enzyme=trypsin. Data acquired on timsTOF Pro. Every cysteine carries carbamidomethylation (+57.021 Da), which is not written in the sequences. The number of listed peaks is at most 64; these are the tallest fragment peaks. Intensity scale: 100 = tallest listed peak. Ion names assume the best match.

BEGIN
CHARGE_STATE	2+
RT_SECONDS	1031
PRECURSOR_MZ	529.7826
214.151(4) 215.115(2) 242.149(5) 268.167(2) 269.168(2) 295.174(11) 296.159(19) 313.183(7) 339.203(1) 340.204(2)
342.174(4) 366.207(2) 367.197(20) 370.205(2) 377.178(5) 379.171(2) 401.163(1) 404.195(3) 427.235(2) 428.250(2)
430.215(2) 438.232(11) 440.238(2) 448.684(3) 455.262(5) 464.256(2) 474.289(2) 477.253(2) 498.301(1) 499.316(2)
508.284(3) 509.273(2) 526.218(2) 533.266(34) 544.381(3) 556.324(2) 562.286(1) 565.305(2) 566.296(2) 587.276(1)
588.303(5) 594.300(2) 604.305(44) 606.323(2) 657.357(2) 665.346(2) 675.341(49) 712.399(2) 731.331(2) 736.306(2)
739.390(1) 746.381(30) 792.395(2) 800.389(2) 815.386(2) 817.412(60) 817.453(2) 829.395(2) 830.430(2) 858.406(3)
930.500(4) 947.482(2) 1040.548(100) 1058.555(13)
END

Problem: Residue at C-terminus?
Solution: It is arginine (R).

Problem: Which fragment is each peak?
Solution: y3 +SDR = 377.178 | y5 +GV = 533.266 | y6 +A = 604.305 | y7 +A = 675.341 | y8 +A = 746.381 | y9 +A = 817.412 | y10 +L = 930.500 | b2 +QL = 242.149 | b3 +A = 313.183 | b5 +AA = 455.262 | y6-NH3 = 587.276 | y9-NH3 = 800.389 | b3-H2O = 295.174 | b3-NH3 = 296.159 | b4-NH3 = 367.197 | b5-NH3 = 438.232 | b6-H2O = 508.284 | b6-NH3 = 509.273 | b7-H2O = 565.305 | b7-NH3 = 566.296 | precursor = 1058.555

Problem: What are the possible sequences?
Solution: QLAAAAGVSDR
Reliability: confident, 99%
Also possible: none close